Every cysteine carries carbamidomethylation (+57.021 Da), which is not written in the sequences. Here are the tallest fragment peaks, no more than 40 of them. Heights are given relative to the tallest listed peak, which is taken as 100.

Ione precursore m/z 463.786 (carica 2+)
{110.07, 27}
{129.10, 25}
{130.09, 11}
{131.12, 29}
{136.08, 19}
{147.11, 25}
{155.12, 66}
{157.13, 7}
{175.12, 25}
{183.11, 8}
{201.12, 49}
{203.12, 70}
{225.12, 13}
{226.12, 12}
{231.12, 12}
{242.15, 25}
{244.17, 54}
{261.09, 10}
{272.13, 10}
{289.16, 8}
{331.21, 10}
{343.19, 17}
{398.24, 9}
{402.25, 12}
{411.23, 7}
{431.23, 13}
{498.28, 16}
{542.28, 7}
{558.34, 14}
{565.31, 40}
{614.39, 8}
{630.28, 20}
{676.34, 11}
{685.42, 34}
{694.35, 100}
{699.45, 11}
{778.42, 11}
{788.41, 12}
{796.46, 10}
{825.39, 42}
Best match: LQATAVVPK
Confidence: 99%
Modified residues: none; Calculated mass: 925.5597 Da; Cleavages seen: 4 of 8; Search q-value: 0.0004; Source protein: Amyloid beta precursor protein binding family B member 1 (Apbb1, Q9QXJ1); Residues: 40-48; Protein's organism: Mus musculus; Order not shown by the fragments: L1-Q2, T4-V7
Fragment matches: 244.17 (y(2)), 685.42 (y(7)), 129.10 (y(1)-H2O), 242.15 (b(2)), 147.11 (y(1)), 225.12 (b(2)-NH3), 130.09 (y(1)-NH3), 796.46 (y(8)-NH3), 398.24 (y(8)-H2O++), 614.39 (y(6))

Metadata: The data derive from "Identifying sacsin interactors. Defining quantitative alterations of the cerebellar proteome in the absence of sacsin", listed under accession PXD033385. Organisms in this study: Homo sapiens and Mus musculus. Conditions of this sample: strain: C57BL/6; material: cerebellum; genotype: wild type; extract: whole tissue lysate (8 M urea); method: Orbitrap Exploris 480. The digest was prepared with trypsin. Fragmentation: HCD.